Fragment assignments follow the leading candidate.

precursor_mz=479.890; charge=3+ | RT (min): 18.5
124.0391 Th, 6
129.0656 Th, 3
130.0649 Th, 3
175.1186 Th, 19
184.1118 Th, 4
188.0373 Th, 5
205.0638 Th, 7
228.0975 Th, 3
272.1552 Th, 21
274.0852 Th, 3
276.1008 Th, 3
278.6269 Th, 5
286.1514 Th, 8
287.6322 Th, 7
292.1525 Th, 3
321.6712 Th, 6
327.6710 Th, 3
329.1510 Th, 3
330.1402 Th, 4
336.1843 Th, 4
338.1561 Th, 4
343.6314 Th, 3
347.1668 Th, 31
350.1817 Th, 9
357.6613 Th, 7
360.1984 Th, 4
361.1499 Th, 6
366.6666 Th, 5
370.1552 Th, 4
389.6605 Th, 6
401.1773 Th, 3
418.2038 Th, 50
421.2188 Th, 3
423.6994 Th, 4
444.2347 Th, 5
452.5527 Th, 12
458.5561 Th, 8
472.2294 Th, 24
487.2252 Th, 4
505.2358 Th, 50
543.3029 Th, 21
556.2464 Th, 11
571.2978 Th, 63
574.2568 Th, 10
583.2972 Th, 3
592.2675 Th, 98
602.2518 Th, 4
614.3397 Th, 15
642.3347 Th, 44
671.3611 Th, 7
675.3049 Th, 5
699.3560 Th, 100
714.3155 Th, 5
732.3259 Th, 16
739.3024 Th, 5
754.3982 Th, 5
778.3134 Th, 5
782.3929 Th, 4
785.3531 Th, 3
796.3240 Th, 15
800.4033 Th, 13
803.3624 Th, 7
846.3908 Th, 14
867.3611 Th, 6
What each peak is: y1 (175.1186) | y3 (418.2038) | b2 (286.1514) | b6 (732.3259) | b6++ (366.6666) | y3-NH3 (401.1773) | b6-H2O (714.3155) | b6-H2O++ (357.6613)
Top candidate: ERISDMC[Carbamidomethyl]KENR
Confidence in the match: 80%
Measured neutral mass: 1436.648 Da

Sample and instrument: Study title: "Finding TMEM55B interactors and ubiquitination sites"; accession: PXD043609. Sample origin: Homo sapiens. The study asks how the lysosomal protein TMEM55B coordinates cellular responses to oxidative stress. GFP-tagged TMEM55B (wild type or the PPXY-motif mutant P66A) was immunoprecipitated from U2OS cells treated with or without sodium arsenite, and the interactors and ubiquitination sites of TMEM55B were identified by mass spectrometry. The sample: strain: U2OS; material: cells; genotype: overexpression of TMEM55B-GFP; extract: GFP immunoprecipitation, gel bands. Protein cleavage by trypsin. Instrument used: Orbitrap Fusion Lumos. Fragmentation used: HCD.